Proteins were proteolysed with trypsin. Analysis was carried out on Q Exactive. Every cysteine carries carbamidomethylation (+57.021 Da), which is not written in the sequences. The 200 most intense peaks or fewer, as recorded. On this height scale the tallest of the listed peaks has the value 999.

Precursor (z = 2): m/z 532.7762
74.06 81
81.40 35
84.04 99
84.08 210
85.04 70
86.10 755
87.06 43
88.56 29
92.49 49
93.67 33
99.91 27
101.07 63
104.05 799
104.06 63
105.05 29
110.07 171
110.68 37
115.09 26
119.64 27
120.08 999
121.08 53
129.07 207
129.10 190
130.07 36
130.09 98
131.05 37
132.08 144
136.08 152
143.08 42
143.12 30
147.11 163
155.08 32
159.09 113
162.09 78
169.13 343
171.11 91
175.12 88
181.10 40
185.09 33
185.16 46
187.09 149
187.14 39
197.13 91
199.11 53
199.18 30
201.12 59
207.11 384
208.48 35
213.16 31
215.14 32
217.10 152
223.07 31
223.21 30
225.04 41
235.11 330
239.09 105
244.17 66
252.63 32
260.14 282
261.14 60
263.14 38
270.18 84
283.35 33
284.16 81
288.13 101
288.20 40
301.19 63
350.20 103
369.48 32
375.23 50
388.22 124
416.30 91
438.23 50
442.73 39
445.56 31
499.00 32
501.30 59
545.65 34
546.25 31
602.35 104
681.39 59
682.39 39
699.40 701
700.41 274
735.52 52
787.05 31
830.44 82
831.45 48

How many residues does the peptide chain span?
It has 10 residues.

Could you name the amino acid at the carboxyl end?
Lysine, i.e. K.

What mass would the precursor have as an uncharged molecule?
1063.538 Da, found by subtracting 1.00728 from the m/z and multiplying the difference by 2.

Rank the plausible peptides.
FSMPTISGPK
Reliability: very high, 99%

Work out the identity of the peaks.
74.06 T immonium, 84.08 K-NH3 immonium, 86.10 L/I immonium, 104.05 M immonium, 120.08 F immonium, 121.08 F immonium+i, 129.10 y1-H2O, 130.09 y1-NH3, 147.11 y1, 155.08 int(GP), 171.11 int(PT-CO), 181.10 int(PT-H2O), 187.14 int(TI-CO), 197.13 int(TI-H2O), 199.11 int(PT), 201.12 int(IS), 207.11 a2, 215.14 int(TI), 217.10 b2-H2O, 235.11 b2, 244.17 y2, 284.16 y3-NH3, 301.19 y3, 350.20 y7²⁺, 388.22 y4, 501.30 y5, 602.35 y6, 681.39 y7-H2O, 682.39 y7-H2O+i, 699.40 y7, 700.41 y7+i, 830.44 y8, 831.45 y8+i

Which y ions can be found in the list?
y1, y2, y3, y4, y5, y6, y7 and y8.

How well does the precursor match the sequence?
Calculation gives m/z 532.7759, hence an error of +0.6 ppm.

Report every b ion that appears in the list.
b2.